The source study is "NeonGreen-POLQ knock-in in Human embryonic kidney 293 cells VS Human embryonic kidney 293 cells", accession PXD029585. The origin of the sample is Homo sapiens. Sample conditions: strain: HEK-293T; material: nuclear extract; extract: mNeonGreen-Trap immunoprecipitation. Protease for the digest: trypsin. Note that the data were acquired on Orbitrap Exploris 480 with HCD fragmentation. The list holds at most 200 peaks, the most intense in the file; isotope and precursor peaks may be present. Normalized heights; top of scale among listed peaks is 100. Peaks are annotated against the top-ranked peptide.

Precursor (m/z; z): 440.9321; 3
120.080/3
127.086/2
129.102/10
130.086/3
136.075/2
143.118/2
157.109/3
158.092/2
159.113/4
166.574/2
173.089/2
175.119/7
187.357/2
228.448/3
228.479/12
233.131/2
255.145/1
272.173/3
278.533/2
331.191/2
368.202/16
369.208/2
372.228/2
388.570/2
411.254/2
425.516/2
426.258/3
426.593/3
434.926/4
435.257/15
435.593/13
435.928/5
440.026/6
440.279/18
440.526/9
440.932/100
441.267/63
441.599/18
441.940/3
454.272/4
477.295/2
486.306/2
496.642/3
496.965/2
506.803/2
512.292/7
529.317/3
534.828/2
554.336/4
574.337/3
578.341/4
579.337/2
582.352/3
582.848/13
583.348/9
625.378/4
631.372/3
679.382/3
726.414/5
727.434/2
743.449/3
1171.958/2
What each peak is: 175.119 y1 +R; 272.173 y2 +P; 529.317 y4 +TR; 743.449 y6 +TL; 372.228 y6 2+; 477.295 y8 2+ +PL; 554.336 y10 2+ +PG; 582.848 y11 2+ +G; 368.202 b4; 233.131 b5 2+ +P; 578.341 b6 +L; 679.382 b7 +T; 157.109 y1-H2O; 158.092 y1-NH3; 255.145 y2-NH3; 512.292 y4-NH3; 625.378 y5-NH3; 726.414 y6-NH3; 574.337 y11-NH3 2+; 331.191 b7-H2O 2+; 434.926 precursor-H2O 3+; 435.257 precursor-NH3 3+; 440.932 precursor 3+; 369.208 b4 13C; 435.593 precursor-NH3 3+ 13C; 435.928 precursor-NH3 3+ 13C2; 441.267 precursor 3+ 13C; 441.599 precursor 3+ 13C2; 583.348 y11 2+ 13C
Suggested sequence: RGPGPLTLTRPR (99%)
Modified residues: none; Chemical formula: C57H101N21O15; Calculated mass: 1319.7786 Da; Mass error: -3.1 ppm; Matched intensity: 72%; Bonds covered: 9 of 11; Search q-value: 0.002; From protein: FLYWCH-type zinc finger-containing protein 1 (FLYWCH1, Q4VC44); Species: Homo sapiens; Order not shown by the fragments: P3-G4, T9-R10